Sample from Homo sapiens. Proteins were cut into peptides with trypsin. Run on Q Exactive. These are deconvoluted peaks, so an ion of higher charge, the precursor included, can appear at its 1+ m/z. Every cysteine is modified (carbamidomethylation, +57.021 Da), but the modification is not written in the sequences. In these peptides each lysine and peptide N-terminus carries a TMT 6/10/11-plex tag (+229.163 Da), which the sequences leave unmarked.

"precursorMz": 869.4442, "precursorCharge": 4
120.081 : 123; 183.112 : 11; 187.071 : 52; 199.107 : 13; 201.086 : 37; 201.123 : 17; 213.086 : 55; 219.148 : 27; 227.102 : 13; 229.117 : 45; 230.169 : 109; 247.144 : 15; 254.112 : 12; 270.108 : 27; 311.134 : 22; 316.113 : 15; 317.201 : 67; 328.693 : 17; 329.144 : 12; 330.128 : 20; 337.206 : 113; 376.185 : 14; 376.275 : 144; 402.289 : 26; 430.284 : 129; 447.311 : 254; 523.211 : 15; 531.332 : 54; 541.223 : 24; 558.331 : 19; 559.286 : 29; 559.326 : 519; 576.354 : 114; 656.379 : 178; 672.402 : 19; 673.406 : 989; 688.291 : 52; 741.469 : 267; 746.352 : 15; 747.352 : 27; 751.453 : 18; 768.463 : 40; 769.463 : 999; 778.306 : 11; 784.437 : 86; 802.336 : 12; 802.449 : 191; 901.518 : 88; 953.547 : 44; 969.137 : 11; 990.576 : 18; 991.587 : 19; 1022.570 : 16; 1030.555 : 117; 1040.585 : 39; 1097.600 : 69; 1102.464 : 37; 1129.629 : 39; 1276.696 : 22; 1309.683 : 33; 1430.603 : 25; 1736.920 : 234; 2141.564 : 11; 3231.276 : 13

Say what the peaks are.
y1 +K: 376.275
y2 +A: 447.311
y3 +E: 576.354
y4 +P: 673.406
y4++: 337.206
y5 +E: 802.449
y6 +V: 901.518
y7 +E: 1030.555
y8 +V: 1129.629
y9 +F: 1276.696
b1 +S: 317.201
b2 +L: 430.284
b3 +E: 559.326
b4 +P: 656.379
b5 +L: 769.463
b7 +PS: 953.547
b8 +S: 1040.585
b9 +G: 1097.600
b11 +PD: 1309.683
y4-NH3++: 328.693
y5-H2O: 784.437
b5-H2O: 751.453
b8-H2O: 1022.570
a2: 402.289
a3: 531.332
a5: 741.469
int. GE: 187.071
int. EP-CO: 199.107
int. EA: 201.086
int. VE-CO: 201.123
int. PD: 213.086
int. FV-CO: 219.148
int. EP: 227.102
int. VE: 229.117
int. FV: 247.144
int. GPD: 270.108
int. GEE: 316.113
int. PSSG: 329.144
int. EEA: 330.128
int. EFV: 376.185
int. PSSGPD: 541.223
F immonium: 120.081
whole tag: 230.169

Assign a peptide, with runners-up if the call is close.
SLEPLPSSGPDFGGLGEEAEFVEVEPEAK
Certainty: confident, 99%

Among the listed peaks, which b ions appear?
b1, b2, b3, b4, b5, b7, b8, b9 and b11.

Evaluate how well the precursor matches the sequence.
Theoretical m/z = 869.4447, thus error = -0.5 ppm.

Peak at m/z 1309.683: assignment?
The peak at m/z 1309.683 is assigned to b11, which represents the first 11 residues (SLEPLPSSGPD), charge 1+.

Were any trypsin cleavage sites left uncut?
Count: 0.